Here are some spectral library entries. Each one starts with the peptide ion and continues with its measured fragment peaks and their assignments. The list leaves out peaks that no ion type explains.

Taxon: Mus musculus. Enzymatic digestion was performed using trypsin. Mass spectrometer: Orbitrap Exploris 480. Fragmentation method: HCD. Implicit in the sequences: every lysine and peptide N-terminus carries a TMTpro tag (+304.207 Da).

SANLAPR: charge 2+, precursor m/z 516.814
175.120	100	y1
255.147	71	y2-NH3
272.174	46	y2
305.216	15	whole tag
456.296	16	y4
553.313	17	y5-NH3
570.339	15	y5
577.332	79	b3
690.415	60	b4
761.452	41	b5
Probability: 0.98

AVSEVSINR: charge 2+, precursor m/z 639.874
158.093	16	y1-NH3
175.120	99	y1
272.137	57	y2-NH3
289.163	14	y2
305.216	15	whole tag
316.151	14	VSE internal
348.258	9	a1
376.253	39	b1
385.221	9	y3-NH3
403.183	6	SEVS internal
472.254	12	y4-NH3
475.323	34	b2
489.280	25	y4
562.355	22	b3
588.348	90	y5
630.868	10	p-H2O^2
631.364	20	p-NH3^2
663.404	7	a4
673.386	8	b4-H2O
691.398	100	b4
717.393	7	y6
762.473	7	a5
790.468	42	b5
804.424	47	y7
849.507	6	a6
859.490	36	b6-H2O
877.499	52	b6
885.481	8	y8-H2O
903.494	44	y8
972.575	16	b7-H2O
Probability: 0.99